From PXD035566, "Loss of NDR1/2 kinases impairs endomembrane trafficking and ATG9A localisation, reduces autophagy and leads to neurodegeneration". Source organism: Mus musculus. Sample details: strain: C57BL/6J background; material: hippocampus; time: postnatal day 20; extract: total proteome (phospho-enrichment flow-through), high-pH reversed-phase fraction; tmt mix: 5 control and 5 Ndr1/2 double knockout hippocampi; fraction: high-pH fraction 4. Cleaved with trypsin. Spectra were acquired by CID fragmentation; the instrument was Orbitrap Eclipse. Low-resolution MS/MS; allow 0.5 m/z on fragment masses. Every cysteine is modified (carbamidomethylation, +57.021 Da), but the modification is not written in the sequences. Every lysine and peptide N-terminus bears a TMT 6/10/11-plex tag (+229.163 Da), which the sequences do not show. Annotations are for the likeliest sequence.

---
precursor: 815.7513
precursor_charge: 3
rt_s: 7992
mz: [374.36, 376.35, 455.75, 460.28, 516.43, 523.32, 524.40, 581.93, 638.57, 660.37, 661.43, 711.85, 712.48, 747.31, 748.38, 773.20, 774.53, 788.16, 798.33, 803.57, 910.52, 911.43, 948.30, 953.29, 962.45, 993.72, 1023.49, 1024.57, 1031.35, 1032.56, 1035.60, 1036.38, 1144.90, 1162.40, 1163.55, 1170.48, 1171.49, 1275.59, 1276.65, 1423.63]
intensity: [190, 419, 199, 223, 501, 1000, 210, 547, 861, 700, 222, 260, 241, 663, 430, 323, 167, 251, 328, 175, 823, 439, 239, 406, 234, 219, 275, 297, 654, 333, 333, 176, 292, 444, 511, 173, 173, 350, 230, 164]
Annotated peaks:
| m/z | ion |
|---|---|
| 523.32 | y2 |
| 638.57 | b9²⁺ |
| 910.52 | y5 |
| 660.37 | y3 |
| 747.31 | y4 |
| 1031.35 | b7 |
| 581.93 | b8²⁺ |
| 1162.40 | b8 |
| 911.43 | y5 iso1 |
| 376.35 | y1 |
| 1275.59 | b9 |
| 1035.60 | b15²⁺ |
| 773.20 | b5 |
| 1023.49 | y6 |
| 711.85 | b10²⁺ |
| 962.45 | b14²⁺ |
| 1276.65 | b9 iso1 |
| 460.28 | b2 |
| 661.43 | y3 iso1 |
| 993.72 | y14²⁺ |
| 524.40 | y2 iso1 |
| 455.75 | y5²⁺ |
| 374.36 | y4²⁺ |
| 1170.48 | y7 |
Peptide: TQ(deam)PTDEEMLFIYSHFK (high)
Precursor error: -0.8 ppm; From protein: Acyl-CoA-binding protein (Dbi, P31786); Precursor neutral mass: 2444.232 Da; Residues the ladder does not order: T1-Q2, P3-D5